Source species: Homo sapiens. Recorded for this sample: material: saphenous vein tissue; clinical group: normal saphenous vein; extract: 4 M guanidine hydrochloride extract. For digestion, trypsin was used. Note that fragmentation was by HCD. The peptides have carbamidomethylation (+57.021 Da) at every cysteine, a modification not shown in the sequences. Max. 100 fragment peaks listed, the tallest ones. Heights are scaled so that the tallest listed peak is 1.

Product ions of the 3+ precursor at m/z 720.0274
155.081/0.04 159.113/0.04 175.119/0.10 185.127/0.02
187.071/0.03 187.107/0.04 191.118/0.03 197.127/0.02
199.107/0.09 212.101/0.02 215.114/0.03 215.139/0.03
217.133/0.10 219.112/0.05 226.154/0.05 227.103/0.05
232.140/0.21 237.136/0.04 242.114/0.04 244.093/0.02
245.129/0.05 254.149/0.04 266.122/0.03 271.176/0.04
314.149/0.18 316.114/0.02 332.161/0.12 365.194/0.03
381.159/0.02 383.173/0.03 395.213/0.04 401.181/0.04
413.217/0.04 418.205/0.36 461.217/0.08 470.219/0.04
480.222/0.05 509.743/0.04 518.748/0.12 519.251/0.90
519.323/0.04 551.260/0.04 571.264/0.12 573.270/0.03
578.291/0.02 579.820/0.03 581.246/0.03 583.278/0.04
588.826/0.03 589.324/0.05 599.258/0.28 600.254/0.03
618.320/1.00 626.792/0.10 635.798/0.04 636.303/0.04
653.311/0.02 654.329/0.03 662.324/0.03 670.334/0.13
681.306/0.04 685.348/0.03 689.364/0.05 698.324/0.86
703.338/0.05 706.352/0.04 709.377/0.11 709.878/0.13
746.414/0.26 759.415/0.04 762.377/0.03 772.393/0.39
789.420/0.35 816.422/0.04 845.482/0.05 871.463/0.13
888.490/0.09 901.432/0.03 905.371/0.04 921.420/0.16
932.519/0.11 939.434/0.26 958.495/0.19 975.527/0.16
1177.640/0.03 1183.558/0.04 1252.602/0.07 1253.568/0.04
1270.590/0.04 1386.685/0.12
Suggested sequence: FADQHVPGSPFSVK(carb)VTGEGR (very high)
Mods: carbamylation on K14; Elemental formula: C95H144N28O30; Theoretical neutral mass: 2157.0603 Da; Bonds covered: 13 of 19; Protein's organism: Homo sapiens; Measured neutral mass: 2157.060 Da
Peak annotations:
- 175.119: y1
- 232.140: y2
- 418.205: y4
- 519.251: y5
- 618.320: y6
- 789.420: y7
- 395.213: y7^2+
- 888.490: y8
- 975.527: y9
- 219.112: b2
- 599.258: b5
- 698.324: b6
- 939.434: b9
- 470.219: b9^2+
- 518.748: b10^2+
- 1183.558: b11
- 1270.590: b12
- 635.798: b12^2+
- 215.114: y2-NH3
- 401.181: y4-NH3
- 772.393: y7-NH3
- 871.463: y8-NH3
- 958.495: y9-NH3
- 581.246: b5-H2O
- 681.306: b6-NH3
- 921.420: b9-H2O
- 461.217: b9-H2O^2+
- 509.743: b10-H2O^2+
- 583.278: b11-H2O^2+
- 1253.568: b12-NH3
- 626.792: b12-H2O^2+
- 762.377: b14-NH3^2+
- 191.118: a2
- 571.264: a5
- 670.334: a6
- 155.081: internal PG
- 159.113: internal SV-CO
- 187.071: internal AD
- 187.107: internal SV
- 197.127: internal VP
- 217.133: internal PF-CO
- 237.136: internal HV
- 242.114: internal PGS
- 244.093: internal DQ
- 245.129: internal PF
- 254.149: internal VPG
- 266.122: internal QH
- 271.176: internal VK(carb)
- 314.149: internal SPF-H2O
- 332.161: internal SPF
- 365.194: internal QHV
- 480.222: internal DQHV
- 573.270: internal PGSPFS
- 636.303: b12^2+ iso1